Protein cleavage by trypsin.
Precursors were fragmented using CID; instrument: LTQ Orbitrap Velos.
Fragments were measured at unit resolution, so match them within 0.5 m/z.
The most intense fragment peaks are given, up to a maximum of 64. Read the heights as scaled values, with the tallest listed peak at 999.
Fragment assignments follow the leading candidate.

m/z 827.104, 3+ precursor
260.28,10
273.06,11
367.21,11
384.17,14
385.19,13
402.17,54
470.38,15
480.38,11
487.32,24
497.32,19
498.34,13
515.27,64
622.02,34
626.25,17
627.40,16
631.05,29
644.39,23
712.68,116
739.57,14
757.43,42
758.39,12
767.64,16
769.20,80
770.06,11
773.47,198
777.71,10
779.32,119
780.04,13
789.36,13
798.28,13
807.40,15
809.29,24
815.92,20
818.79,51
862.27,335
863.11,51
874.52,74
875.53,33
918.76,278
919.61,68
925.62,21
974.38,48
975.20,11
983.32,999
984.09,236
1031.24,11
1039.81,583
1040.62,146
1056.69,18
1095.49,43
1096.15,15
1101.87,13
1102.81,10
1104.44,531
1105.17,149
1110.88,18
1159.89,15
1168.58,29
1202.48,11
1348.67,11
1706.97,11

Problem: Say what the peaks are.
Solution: 874.52 -> y8, 631.05 -> y11++ +EEK, 712.68 -> y12++ +Y, 769.20 -> y13++ +L, 818.79 -> y14++ +V, 862.27 -> y15++ +S, 918.76 -> y16++ +L, 983.32 -> y17++ +E, 1039.81 -> y18++ +I, 1104.44 -> y19++ +E, 1168.58 -> y20++ +Q, 779.32 -> y20+++, 402.17 -> b4, 515.27 -> b5 +I, 644.39 -> b6 +E, 757.43 -> b7 +L, 1348.67 -> b12, 622.02 -> y11-H2O++, 925.62 -> b9-H2O, 487.32 -> a5, 773.47 -> y20-H2O+++ or y20-NH3+++, 758.39 -> b7 isotope, 875.53 -> y8 isotope

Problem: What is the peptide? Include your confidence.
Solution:
1. SGQEIELSVLYEEKPLAFADIK - 0.99

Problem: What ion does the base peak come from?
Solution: m/z 983.32 is assigned as y17++, that is, the last 17 residues (ELSVLYEEKPLAFADIK), charge 2+.

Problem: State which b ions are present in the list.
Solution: b4, b5, b6, b7 and b12.

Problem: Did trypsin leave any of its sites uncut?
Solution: None present.

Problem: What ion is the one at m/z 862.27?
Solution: You are looking at y15++ at m/z 862.27, which corresponds to the last 15 residues (SVLYEEKPLAFADIK), charge 2+.